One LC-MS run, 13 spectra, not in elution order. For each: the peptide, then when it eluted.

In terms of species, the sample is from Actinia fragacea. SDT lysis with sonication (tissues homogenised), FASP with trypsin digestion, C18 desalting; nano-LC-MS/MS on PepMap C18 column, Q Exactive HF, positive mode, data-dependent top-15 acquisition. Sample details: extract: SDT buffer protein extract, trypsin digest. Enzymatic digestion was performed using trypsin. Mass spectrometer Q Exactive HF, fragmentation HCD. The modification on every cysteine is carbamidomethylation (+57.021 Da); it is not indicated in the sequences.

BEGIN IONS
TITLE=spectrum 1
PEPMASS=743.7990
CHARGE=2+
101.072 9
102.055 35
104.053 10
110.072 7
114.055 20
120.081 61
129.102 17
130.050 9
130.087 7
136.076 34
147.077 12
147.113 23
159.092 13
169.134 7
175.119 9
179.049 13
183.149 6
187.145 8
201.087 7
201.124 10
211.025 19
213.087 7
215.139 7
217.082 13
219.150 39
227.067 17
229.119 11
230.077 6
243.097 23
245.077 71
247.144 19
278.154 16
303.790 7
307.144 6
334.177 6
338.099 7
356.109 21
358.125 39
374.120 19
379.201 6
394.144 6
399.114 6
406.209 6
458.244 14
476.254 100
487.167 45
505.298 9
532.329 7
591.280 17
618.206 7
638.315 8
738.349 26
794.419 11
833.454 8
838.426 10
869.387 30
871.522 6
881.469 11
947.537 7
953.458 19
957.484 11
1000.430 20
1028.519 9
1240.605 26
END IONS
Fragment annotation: 102.06 immonium E | 104.05 immonium M | 114.06 b1 | 120.08 immonium F | 129.10 y1-H2O | 130.09 y1-NH3 | 147.11 y1 | 213.09 internal DP | 217.08 internal ED-CO | 227.07 internal ED-H2O | 243.10 b2 | 245.08 internal ED | 278.15 y2 | 356.11 internal EDE-H2O | 358.13 b3 | 374.12 internal EDE | 379.20 y3 | 394.14 internal MFD | 458.24 y4-H2O | 476.25 y4 | 487.17 b4 | 591.28 y5 | 618.21 b5 | 738.35 y6 | 869.39 y7 | 1000.43 y8
Top hit: [Acetyl]-AEDEMMFDPTMK [firm]
Elution time: 69.5 minutes

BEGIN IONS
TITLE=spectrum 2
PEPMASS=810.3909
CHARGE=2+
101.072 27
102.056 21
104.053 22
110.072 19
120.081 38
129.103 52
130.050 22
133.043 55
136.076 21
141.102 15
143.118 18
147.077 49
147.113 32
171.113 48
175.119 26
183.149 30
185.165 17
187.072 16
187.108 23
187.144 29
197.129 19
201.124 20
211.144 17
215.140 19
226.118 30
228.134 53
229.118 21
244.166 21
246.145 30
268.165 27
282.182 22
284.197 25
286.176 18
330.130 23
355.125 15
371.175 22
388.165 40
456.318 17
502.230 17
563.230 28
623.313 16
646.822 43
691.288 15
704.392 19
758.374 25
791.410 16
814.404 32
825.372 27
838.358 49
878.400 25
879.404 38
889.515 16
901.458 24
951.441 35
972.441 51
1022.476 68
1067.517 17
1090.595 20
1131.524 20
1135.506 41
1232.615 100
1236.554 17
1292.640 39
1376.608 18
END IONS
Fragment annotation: 101.07 immonium Q | 102.06 immonium E | 120.08 immonium F | 129.10 y1-H2O | 133.04 immonium C(cam) | 147.11 y1 | 228.13 b2 | 282.18 internal PIA | 371.18 internal CPI | 388.17 b3 | 563.23 y5 | 691.29 y6 | 838.36 y7 | 951.44 y8 | 1022.48 y9 | 1232.62 y11
Top hit: LNCPIALFQGDEDK [firm]
Apparently also in the isolation window: EGGELYFSDVYADR, 2+, precursor 810.86. Ions: 175.12 y1 | 187.07 b2 | 623.31 y5 | 825.37 y7 | 972.44 y8 | 1135.51 y9
Elution time: 56.4 minutes

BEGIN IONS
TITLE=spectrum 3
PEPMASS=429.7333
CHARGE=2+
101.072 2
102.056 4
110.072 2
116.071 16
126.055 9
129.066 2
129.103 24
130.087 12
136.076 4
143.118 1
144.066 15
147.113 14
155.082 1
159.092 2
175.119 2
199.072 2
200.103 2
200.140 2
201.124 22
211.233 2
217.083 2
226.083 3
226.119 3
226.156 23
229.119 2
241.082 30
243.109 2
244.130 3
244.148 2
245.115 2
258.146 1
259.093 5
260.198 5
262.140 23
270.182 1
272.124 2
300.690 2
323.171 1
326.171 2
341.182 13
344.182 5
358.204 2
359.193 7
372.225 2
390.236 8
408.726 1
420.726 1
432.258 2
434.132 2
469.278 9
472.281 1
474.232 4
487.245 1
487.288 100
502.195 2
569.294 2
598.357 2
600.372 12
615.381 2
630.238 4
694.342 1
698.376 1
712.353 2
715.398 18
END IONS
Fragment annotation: 116.07 a1 | 129.10 y1-H2O | 130.09 y1-NH3 | 144.07 b1 | 147.11 y1 | 201.12 internal DI-CO | 226.16 internal PK | 229.12 internal DI | 241.08 b2-H2O | 244.13 y2-H2O | 244.15 y4++ | 245.12 y2-NH3 | 259.09 b2 | 262.14 y2 | 300.69 y5++ | 326.17 internal DIP | 341.18 internal PKD | 344.18 a3 | 358.20 y6++ | 372.23 y3-H2O | 390.24 y3 | 420.73 p-H2O++ | 469.28 y4-H2O | 487.29 y4 | 600.37 y5 | 694.34 b6-H2O | 698.38 y6-NH3 | 712.35 b6 | 715.40 y6
Top hit: [Acetyl]-TDIPKDK [firm]
Elution time: 14.4 minutes

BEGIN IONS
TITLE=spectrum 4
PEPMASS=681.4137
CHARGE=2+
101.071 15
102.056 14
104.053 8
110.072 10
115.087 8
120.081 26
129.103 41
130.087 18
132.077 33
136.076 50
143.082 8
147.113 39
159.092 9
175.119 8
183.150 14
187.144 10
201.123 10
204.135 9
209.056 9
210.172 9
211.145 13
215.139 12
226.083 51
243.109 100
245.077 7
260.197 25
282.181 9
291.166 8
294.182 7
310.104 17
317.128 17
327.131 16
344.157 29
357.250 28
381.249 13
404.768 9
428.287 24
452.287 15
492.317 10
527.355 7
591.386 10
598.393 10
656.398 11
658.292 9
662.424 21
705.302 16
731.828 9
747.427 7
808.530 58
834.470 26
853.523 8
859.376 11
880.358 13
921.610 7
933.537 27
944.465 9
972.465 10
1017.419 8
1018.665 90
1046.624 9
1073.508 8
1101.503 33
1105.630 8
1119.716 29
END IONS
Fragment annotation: 101.07 immonium Q | 129.10 y1-H2O | 130.09 y1-NH3 | 147.11 y1 | 183.15 internal PL-CO | 211.15 internal PL | 226.08 b2-NH3 | 243.11 b2 | 260.20 y2 | 282.18 internal PLA | 327.13 b3-NH3 | 344.16 b3 | 357.25 y3 | 381.25 internal PLAV | 404.77 y8++ | 428.29 y4 | 452.29 internal PLAVA | 492.32 internal PLPLA | 527.36 y5 | 591.39 internal PLPLAV | 598.39 y6 | 808.53 y8 | 921.61 y9 | 1018.67 y10 | 1119.72 y11
Top hit: NQTPLPLAVAPLK [firm]
Elution time: 55.8 minutes

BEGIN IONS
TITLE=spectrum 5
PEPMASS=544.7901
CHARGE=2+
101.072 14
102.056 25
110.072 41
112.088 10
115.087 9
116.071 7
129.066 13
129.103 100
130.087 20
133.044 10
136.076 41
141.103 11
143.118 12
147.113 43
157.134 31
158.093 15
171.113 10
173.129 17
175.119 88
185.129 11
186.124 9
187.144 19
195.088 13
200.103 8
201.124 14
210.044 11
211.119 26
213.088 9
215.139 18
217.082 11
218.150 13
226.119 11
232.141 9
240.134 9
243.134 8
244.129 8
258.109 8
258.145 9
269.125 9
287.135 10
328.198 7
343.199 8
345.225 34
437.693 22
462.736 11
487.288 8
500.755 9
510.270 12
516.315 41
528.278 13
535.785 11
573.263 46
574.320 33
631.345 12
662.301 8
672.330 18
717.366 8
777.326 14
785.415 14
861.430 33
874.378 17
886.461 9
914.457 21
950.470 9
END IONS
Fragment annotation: 102.06 immonium E | 112.09 immonium R-NH3 | 158.09 y1-NH3 | 175.12 y1 | 211.12 b2-NH3 | 287.14 b5++ | 500.76 y8-NH3++ | 516.32 y4 | 535.79 p-H2O++ | 573.26 b5 | 631.35 y5 | 672.33 b6 | 785.42 b7 | 861.43 y7 | 886.46 a8 | 914.46 b8
Top hit: ARTEDVLER [firm]
Elution time: 14.1 minutes

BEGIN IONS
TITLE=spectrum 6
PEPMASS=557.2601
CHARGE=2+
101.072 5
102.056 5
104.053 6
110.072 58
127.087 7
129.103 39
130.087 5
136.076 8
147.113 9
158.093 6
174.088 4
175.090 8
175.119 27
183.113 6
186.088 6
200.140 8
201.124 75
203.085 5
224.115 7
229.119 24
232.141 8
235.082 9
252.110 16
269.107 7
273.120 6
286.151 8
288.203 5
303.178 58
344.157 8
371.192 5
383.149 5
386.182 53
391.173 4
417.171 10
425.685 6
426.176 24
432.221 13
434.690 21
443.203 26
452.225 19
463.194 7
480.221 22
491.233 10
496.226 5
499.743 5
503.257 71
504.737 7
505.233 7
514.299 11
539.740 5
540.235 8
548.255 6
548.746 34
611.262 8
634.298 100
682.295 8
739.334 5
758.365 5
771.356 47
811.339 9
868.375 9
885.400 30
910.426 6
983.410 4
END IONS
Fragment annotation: 101.07 immonium Q | 102.06 immonium E | 104.05 immonium M | 110.07 immonium H | 158.09 y1-NH3 | 175.09 internal MA-CO | 175.12 y1 | 201.12 a2 | 203.09 internal MA | 224.12 internal NH-CO | 229.12 b2 | 252.11 internal NH | 269.11 internal HM | 286.15 y2-NH3 | 303.18 y2 | 383.15 internal NHM | 386.18 y6++ | 432.22 y3 | 434.69 y7-NH3++ | 443.20 y7++ | 452.23 a4 | 463.19 b4-NH3 | 480.22 b4 | 491.23 y8-NH3++ | 499.74 y8++ | 503.26 y4 | 548.26 p-H2O++ | 548.75 p-NH3++ | 611.26 b5 | 634.30 y5 | 682.30 b6 | 771.36 y6 | 811.34 b7 | 868.38 y7-NH3 | 885.40 y7
Top hit: DLNHMAEQR [firm]
Elution time: 15.1 minutes

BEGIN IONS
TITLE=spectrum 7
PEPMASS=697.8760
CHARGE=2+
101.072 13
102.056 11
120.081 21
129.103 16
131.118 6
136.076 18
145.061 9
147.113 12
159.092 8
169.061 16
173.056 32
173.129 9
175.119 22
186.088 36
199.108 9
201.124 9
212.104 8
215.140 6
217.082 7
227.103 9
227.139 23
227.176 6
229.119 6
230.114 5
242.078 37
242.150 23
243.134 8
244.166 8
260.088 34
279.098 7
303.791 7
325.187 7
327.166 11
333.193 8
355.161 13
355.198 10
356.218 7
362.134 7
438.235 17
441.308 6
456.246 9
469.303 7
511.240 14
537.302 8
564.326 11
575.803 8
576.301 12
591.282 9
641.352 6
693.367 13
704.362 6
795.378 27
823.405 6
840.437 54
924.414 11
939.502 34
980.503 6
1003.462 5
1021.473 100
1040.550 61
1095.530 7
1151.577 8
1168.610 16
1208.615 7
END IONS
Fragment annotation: 101.07 immonium Q | 102.06 immonium E | 120.08 immonium F | 175.12 y1 | 227.14 b2 | 355.20 b3 | 438.24 b4-H2O | 456.25 b4 | 537.30 b5-H2O | 564.33 y4 | 575.80 y9-H2O++ | 576.30 y9-NH3++ | 641.35 y10++ | 693.37 y5 | 823.41 y6-NH3 | 840.44 y6 | 939.50 y7 | 1040.55 y8 | 1151.58 y9-NH3 | 1168.61 y9
Top hit: [Acetyl]-ALQTVFENFKR [firm]
Elution time: 69.8 minutes

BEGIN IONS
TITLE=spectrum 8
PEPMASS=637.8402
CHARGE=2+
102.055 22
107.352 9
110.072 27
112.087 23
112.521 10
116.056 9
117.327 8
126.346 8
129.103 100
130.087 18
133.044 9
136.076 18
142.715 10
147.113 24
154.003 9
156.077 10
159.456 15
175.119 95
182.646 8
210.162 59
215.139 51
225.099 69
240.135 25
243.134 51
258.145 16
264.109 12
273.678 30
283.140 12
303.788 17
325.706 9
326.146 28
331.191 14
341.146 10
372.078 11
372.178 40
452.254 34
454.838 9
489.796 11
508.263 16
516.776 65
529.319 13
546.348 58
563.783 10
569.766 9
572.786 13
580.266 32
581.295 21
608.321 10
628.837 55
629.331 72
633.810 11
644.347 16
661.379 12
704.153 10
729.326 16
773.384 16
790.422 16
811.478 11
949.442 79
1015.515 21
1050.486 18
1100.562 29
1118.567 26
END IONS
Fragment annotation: 102.06 immonium E | 112.09 immonium R-NH3 | 175.12 y1 | 215.14 a2 | 243.13 b2 | 331.19 y5++ | 372.18 b3 | 452.25 y7++ | 508.26 y8-NH3++ | 516.78 y8++ | 529.32 y4-NH3 | 546.35 y4 | 572.79 y9-NH3++ | 581.30 y9++ | 628.84 p-H2O++ | 629.33 p-NH3++ | 644.35 y5-NH3 | 661.38 y5 | 729.33 b6 | 773.38 y6-NH3 | 790.42 y6 | 1015.52 y8-NH3 | 1100.56 b9
Top hit: LEELEDSKRR [firm]
Elution time: 8.9 minutes

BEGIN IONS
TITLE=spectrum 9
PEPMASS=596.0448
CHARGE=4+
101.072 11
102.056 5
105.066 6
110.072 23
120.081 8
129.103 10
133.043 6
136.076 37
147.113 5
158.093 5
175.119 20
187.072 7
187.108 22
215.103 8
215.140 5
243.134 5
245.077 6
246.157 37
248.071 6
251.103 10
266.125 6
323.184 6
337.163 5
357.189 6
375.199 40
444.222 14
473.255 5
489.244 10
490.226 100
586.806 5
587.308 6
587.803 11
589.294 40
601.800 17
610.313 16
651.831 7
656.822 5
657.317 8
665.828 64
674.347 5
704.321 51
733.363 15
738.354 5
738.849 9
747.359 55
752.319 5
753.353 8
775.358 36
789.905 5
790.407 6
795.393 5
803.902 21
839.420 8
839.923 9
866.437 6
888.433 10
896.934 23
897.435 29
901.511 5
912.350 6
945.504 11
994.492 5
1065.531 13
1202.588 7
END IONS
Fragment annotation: 101.07 immonium Q | 102.06 immonium E | 110.07 immonium H | 136.08 immonium Y | 158.09 y1-NH3 | 175.12 y1 | 187.07 internal AD | 187.11 internal DV-CO | 215.10 internal DV | 245.08 internal DE | 246.16 y2 | 266.13 internal HQ | 323.18 b3 | 337.16 internal QAH | 357.19 y3-H2O | 375.20 y3 | 444.22 b12+++ | 490.23 y4 | 589.29 y5 | 601.80 b11++ | 656.82 b12-H2O++ | 657.32 b12-NH3++ | 665.83 b12++ | 704.32 y6 | 738.35 b13-H2O++ | 738.85 b13-NH3++ | 747.36 b13++ | 753.35 b7 | 775.36 y7 | 795.39 b14-NH3++ | 803.90 b14++ | 839.42 b15++ | 839.92 b15++ isotope | 866.44 b8 | 896.93 b16++ | 897.44 b16++ isotope | 994.49 b9 | 1065.53 b10 | 1202.59 b11
Top hit: KGHLDDSLQAHQYLADVDEAR [firm]
Elution time: 36.6 minutes

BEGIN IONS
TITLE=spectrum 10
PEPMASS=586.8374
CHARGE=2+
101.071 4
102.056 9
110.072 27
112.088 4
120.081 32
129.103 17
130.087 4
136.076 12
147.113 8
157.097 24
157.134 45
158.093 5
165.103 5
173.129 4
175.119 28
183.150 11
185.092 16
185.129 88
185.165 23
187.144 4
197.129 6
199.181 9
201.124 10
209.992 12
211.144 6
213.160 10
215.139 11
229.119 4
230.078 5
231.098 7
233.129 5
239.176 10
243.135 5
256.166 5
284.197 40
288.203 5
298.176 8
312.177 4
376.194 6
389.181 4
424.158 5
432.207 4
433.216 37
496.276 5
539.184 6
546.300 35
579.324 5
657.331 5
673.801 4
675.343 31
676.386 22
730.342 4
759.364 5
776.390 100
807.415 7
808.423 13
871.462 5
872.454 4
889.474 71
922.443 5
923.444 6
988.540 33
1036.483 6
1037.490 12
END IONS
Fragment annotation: 102.06 immonium E | 112.09 immonium R-NH3 | 157.13 a2 | 158.09 y1-NH3 | 175.12 y1 | 185.13 b2 | 185.17 internal LV-CO | 187.14 internal IT-CO | 197.13 internal IT-H2O | 213.16 internal LV | 215.14 internal IT | 231.10 internal TE | 243.14 internal EL | 284.20 b3 | 376.19 y3 | 433.22 y4 | 546.30 y5 | 657.33 y6-H2O | 675.34 y6 | 759.36 y7-NH3 | 776.39 y7 | 871.46 y8-H2O | 872.45 y8-NH3 | 889.47 y8 | 988.54 y9
Top hit: ALVITELGSNR [firm]
Elution time: 43.5 minutes

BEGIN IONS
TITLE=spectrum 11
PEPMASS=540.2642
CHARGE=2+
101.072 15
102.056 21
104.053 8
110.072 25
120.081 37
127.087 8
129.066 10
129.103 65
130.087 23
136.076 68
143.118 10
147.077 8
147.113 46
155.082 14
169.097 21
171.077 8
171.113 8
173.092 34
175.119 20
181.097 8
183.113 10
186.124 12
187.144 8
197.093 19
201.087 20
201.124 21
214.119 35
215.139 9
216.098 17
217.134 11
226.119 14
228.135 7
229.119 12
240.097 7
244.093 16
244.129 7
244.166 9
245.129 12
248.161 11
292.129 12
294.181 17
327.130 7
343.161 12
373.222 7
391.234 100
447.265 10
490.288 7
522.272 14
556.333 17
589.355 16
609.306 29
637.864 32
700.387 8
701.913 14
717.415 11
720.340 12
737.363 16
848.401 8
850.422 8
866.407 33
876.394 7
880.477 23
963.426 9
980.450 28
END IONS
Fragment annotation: 101.07 immonium Q | 102.06 immonium E | 104.05 immonium M | 120.08 immonium F | 129.10 y1-H2O | 130.09 y1-NH3 | 147.11 y1 | 186.12 a2 | 197.09 b2-NH3 | 214.12 b2 | 294.18 y2 | 343.16 b3 | 373.22 y3-H2O | 391.23 y3 | 522.27 y4 | 609.31 y5 | 720.34 y6-NH3 | 737.36 y6 | 848.40 y7-H2O | 866.41 y7 | 963.43 y8-NH3 | 980.45 y8
Top hit: VNEQSMPFK [firm]
Apparently also in the isolation window: AEYQVEITK, 2+, precursor 540.78. Ions: 201.09 b2 | 248.16 y2 | 490.29 y4 | 589.36 y5 | 717.42 y6 | 880.48 y7
Elution time: 27.1 minutes

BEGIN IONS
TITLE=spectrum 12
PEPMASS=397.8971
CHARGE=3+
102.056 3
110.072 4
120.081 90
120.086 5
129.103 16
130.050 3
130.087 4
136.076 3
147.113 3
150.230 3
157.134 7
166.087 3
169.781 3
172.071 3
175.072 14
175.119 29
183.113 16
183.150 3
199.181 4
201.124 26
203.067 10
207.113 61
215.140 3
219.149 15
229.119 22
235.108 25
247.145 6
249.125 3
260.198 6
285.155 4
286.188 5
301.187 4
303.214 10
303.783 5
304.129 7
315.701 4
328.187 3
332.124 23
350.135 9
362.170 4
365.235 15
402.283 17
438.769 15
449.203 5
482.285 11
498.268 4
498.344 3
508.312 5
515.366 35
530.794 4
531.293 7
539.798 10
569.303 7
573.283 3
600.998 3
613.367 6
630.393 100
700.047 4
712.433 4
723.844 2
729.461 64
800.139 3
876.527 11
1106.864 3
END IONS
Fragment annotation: 120.08 immonium F | 175.07 internal DS-CO | 175.12 y1 | 201.12 a2 | 203.07 internal DS | 207.11 internal SF-CO | 219.15 internal FV-CO | 229.12 b2 | 235.11 internal SF | 247.15 internal FV | 286.19 y2-NH3 | 303.21 y2 | 315.70 y5++ | 328.19 internal VDL | 332.12 internal DSF-H2O | 350.14 internal DSF | 362.17 internal FVD | 365.24 y6++ | 402.28 y3 | 438.77 y7++ | 449.20 internal DSFV | 482.29 y8++ | 498.34 y4-NH3 | 515.37 y4 | 530.79 y9-H2O++ | 539.80 y9++ | 613.37 y5-NH3 | 630.39 y5 | 712.43 y6-NH3 | 729.46 y6 | 876.53 y7
Top hit: LDSFVDLVKR [firm]
Elution time: 46.5 minutes

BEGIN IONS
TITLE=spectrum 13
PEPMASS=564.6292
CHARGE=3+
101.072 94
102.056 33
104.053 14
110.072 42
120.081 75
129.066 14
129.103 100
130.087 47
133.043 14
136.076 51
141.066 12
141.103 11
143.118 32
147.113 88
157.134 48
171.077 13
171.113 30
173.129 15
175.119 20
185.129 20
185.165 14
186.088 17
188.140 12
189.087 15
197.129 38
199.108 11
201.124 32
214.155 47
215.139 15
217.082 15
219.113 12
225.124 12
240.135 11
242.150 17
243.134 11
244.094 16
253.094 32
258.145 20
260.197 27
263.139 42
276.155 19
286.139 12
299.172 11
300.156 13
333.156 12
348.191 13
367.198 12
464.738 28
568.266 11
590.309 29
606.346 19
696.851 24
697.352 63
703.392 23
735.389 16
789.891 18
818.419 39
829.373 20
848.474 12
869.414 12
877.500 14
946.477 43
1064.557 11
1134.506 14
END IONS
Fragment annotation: 101.07 a1 | 102.06 immonium E | 129.10 y1-H2O | 130.09 y1-NH3 | 147.11 y1 | 214.16 a2 | 225.12 b2-NH3 | 242.15 b2 | 258.15 y2-H2O | 276.16 y2 | 286.14 internal IGD | 299.17 b3 | 606.35 y5 | 697.35 y12++ | 735.39 y6 | 848.47 y7 | 1064.56 y9
Top hit: QIGDLTSELETTKEK [firm]
Elution time: 38.3 minutes